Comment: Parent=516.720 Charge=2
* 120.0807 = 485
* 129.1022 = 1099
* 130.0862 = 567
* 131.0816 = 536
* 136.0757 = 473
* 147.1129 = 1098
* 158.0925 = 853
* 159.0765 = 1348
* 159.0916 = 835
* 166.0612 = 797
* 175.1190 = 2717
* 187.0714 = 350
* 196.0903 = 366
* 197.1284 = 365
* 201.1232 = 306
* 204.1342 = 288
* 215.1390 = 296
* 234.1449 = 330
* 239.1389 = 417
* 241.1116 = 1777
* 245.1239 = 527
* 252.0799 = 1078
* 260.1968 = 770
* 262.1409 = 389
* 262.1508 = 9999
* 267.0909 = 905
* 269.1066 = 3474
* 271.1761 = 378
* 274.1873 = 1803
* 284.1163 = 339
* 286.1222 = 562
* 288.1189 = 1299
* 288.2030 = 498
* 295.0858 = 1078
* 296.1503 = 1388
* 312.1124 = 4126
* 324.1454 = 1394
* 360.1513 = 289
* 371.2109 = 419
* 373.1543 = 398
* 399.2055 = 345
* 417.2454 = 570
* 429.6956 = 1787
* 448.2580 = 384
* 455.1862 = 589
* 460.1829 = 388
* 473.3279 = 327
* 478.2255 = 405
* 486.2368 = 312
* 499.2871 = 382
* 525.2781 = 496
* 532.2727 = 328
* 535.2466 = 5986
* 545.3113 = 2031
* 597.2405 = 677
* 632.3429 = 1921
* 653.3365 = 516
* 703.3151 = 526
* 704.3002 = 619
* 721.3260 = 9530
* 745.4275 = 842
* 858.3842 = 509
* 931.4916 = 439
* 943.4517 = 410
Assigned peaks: 131.0816 [internal GT-CO], 158.0925 [y1-NH3], 159.0765 [internal GT], 159.0916 [immonium W], 175.1190 [y1], 245.1239 [y2-NH3], 262.1508 [y2], 269.1066 [b4-H2O++], 284.1163 [a2], 296.1503 [internal HW-CO], 312.1124 [b2], 324.1454 [internal HW], 360.1513 [y3-NH3], 429.6956 [y7++], 460.1829 [internal WGTD], 478.2255 [y4], 535.2466 [y5], 703.3151 [y6-H2O], 704.3002 [y6-NH3], 721.3260 [y6], 858.3842 [y7]
First choice: [Carbamyl]-MHWGTDSR 99%
Theoretical neutral mass: 1031.4243 Da
Measured neutral mass: 1031.425 Da

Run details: Sample species: Homo sapiens. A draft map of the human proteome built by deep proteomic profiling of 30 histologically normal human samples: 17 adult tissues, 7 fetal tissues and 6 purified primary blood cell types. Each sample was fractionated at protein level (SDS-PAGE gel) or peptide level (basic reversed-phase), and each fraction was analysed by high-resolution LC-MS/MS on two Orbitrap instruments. Recorded for this sample: clinical group: histologically normal; time: adult; material: CD4+ T cells; extract: basic reversed-phase peptide fractionation; method: basic reversed-phase fractionation, LTQ Orbitrap Elite; fraction: 16. Which fragmentation method? HCD.